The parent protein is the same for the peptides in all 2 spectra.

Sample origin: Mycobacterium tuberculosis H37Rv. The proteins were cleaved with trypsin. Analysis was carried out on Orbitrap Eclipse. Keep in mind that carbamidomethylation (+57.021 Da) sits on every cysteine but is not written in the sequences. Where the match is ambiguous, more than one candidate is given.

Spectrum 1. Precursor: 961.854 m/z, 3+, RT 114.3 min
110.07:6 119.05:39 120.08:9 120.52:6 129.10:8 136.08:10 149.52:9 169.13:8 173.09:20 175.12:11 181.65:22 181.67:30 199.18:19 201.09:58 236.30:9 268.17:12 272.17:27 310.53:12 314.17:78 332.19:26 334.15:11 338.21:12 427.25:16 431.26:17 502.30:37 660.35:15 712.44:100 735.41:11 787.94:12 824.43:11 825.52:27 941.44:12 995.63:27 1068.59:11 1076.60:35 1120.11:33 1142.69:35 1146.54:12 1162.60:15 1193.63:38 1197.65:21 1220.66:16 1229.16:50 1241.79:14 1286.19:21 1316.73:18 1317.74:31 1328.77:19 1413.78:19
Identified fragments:
110.07  immonium H
120.08  immonium F
129.10  y1-H2O+
136.08  immonium Y
173.09  a2+
201.09  b2+
314.17  b3+
332.19  y3+
427.25  b4+
431.26  y4+
502.30  y5+
712.44  y7+
825.52  y8+
995.63  y10+
1076.60  y20++
1120.11  y21++
1142.69  y11+
1193.63  y22++
1220.66  y23-NH3++
1229.16  y23++
1241.79  y12+
1328.77  y13+
Proposed peptide: AELLAM(+15.99)SPNALQHYSVFGLLPIAVGQK
Conf.: 99%

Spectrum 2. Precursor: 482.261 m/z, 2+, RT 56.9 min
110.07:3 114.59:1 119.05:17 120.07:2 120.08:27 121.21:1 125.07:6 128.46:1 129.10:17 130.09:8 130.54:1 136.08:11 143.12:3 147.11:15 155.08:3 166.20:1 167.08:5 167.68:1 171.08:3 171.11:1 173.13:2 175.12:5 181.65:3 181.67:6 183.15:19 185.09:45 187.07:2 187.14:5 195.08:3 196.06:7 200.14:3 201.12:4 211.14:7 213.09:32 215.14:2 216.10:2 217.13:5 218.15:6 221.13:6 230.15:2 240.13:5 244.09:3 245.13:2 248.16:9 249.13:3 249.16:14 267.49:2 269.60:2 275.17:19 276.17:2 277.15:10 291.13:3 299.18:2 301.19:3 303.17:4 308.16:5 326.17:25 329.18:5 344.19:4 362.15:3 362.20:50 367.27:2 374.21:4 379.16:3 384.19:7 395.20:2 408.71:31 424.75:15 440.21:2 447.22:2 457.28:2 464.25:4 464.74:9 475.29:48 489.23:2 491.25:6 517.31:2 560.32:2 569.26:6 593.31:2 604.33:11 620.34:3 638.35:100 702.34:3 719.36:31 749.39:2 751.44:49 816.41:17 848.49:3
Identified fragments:
129.10  y1-H2O+
130.09  y1-NH3+
136.08  immonium Y
147.11  y1+
183.15  int PL-CO
185.09  a2+
195.08  b2-H2O+
200.14  y2-H2O+
201.12  y2-NH3+
211.14  int PL
213.09  b2+
216.10  int SGA
218.15  y2+
249.16  int LY-CO
275.17  y3+
277.15  int LY
308.16  b3-H2O+
326.17  b3+
329.18  int LSGA
344.19  y4-H2O+
362.20  y4+
374.21  int PLY
424.75  y8++
457.28  y5-H2O+
475.29  y5+
489.23  b4+
620.34  y6-H2O+
638.35  y6+
751.44  y7+
848.49  y8+
Proposed peptide: DPLYLSGAK
Conf.: 99%
Probably mixed in: FPDLNETK/2 at m/z 482.24, with b2+ 245.13, y2+ 248.16, y4+ 491.25, y5+ 604.33, y6+ 719.36, y7+ 816.41

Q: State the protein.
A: Putative diacyglycerol O-acyltransferase Rv2285 (Rv2285, P9WKB5).

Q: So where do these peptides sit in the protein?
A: AELLAMSPNALQHYSVFGLLPIAVGQK (327-353), DPLYLSGAK (376-384).

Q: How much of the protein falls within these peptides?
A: 36 of 445 amino acid residues (8%).